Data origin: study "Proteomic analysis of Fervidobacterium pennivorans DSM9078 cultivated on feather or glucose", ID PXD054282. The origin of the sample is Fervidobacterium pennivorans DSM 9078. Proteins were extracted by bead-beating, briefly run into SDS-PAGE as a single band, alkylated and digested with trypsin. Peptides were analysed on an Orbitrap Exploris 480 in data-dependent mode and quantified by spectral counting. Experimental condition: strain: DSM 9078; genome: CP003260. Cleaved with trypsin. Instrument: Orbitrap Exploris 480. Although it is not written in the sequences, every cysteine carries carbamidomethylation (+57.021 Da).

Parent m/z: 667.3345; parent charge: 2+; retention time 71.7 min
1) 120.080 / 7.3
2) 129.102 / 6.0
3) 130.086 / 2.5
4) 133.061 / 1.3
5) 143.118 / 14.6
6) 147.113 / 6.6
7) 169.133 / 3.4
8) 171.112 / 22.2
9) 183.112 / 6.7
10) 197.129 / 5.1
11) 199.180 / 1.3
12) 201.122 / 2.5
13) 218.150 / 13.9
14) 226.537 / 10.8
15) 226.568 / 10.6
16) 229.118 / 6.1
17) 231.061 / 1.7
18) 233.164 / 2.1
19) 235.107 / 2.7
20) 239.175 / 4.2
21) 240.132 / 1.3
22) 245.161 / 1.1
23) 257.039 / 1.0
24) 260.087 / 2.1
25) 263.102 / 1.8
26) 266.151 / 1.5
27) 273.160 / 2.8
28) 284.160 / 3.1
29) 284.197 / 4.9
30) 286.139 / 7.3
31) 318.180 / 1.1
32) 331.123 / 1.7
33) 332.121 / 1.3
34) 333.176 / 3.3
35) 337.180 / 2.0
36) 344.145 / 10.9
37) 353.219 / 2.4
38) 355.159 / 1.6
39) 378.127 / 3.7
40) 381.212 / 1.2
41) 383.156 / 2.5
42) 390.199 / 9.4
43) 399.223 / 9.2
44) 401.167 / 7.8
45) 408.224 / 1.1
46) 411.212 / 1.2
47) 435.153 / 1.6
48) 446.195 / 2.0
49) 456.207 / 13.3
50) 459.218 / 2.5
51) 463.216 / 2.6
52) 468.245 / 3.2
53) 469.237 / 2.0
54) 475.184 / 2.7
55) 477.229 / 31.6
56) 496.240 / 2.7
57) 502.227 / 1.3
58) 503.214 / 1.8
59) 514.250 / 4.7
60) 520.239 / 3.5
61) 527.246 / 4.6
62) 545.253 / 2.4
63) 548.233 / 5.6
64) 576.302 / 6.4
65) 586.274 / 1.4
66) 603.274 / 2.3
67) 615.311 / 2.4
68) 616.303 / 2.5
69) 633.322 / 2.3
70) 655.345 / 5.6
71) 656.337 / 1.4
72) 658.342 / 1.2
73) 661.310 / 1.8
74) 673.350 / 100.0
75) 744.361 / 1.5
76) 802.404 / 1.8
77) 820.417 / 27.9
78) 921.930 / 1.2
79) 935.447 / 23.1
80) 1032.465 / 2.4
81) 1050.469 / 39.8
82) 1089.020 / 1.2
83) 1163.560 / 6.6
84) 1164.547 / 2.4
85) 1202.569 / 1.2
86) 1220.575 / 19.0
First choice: LGLDDFPVSGDAK
Confidence: 99%
Other contenders: none close
PTMs: none; Chemical formula: C59H92N14O21; Theoretical neutral mass: 1332.6561 Da; Bond coverage: 12 of 12; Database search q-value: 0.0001; Taxon: Fervidobacterium pennivorans; Measured neutral mass: 1332.654 Da; Stretches of unproven order: none
Ion assignments:
mz,ion
147.113,y1+
218.150,y2+
333.176,y3+
390.199,y4+
477.229,y5+
576.302,y6+
673.350,y7+
337.180,y7++
820.417,y8+
935.447,y9+
1050.469,y10+
1163.560,y11+
1220.575,y12+
171.112,b2+
284.197,b3+
399.223,b4+
514.250,b5+
129.102,y1-H2O+
130.086,y1-NH3+
201.122,y2-NH3+
459.218,y5-H2O+
655.345,y7-H2O+
802.404,y8-H2O+
1032.465,y10-H2O+
1202.569,y12-H2O+
381.212,b4-H2O+
496.240,b5-H2O+
143.118,a2+
169.133,int(PV-CO)
197.129,int(PV)
229.118,int(LD)
231.061,int(DD)
235.107,int(DF-CO)
260.087,int(SGD)
263.102,int(DF)
266.151,int(PVS-H2O)
284.160,int(PVS)
286.139,int(GLD)
331.123,int(SGDA)
344.145,int(LDD)
378.127,int(DDF)
401.167,int(GLDD)
456.207,int(PVSGD)
475.184,int(DDFP)
527.246,int(PVSGDA)
120.080,immonium F